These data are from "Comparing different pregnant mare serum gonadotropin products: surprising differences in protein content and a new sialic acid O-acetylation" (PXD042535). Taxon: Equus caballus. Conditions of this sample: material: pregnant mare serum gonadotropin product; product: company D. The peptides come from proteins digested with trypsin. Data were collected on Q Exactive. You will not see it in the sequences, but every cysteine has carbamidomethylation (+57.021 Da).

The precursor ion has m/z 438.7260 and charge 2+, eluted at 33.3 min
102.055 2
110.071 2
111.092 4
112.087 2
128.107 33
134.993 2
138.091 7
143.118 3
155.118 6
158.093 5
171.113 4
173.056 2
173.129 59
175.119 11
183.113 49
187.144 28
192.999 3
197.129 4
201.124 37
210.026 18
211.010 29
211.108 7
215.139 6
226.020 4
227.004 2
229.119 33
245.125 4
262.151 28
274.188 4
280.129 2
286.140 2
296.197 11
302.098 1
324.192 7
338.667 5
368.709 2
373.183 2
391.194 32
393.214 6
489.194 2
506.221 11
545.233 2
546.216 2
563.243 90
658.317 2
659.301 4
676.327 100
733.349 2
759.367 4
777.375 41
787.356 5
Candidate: VTLGDESR
Assignment confidence: confident
Modifications: none
Monoisotopic mass: 875.4349 Da
Mass error: +2.9 ppm
Protein match: Tyrosine kinase 2 (ICAM3, F6SIE2)
Position in protein: 304-311
Protein's organism: Equus caballus
Order not fixed by the main ion series: none
Fragment assignments:
102.055 2 Imm-E
110.071 2 unassigned
111.092 4 unassigned
112.087 2 Imm-R-NH3
128.107 33 unassigned
134.993 2 unassigned
138.091 7 unassigned
143.118 3 internal-LG-CO
155.118 6 unassigned
158.093 5 y1-NH3
171.113 4 internal-LG
173.056 2 internal-GD
173.129 59 a2
175.119 11 y1
183.113 49 b2-H2O
187.144 28 internal-TL-CO
192.999 3 unassigned
197.129 4 internal-TL-H2O
201.124 37 b2
210.026 18 unassigned
211.010 29 unassigned
211.108 7 unassigned
215.139 6 internal-TL
226.020 4 unassigned
227.004 2 unassigned
229.119 33 unassigned
245.125 4 y2-NH3
262.151 28 y2
274.188 4 unassigned
280.129 2 unassigned
286.140 2 internal-LGD
296.197 11 b3-H2O
302.098 1 internal-GDE
324.192 7 unassigned
338.667 5 y6++
368.709 2 unassigned
373.183 2 y3-H2O
391.194 32 y3
393.214 6 unassigned
489.194 2 y4-NH3
506.221 11 y4
545.233 2 y5-H2O
546.216 2 y5-NH3
563.243 90 y5
658.317 2 y6-H2O
659.301 4 y6-NH3
676.327 100 y6
733.349 2 unassigned
759.367 4 y7-H2O
777.375 41 y7
787.356 5 unassigned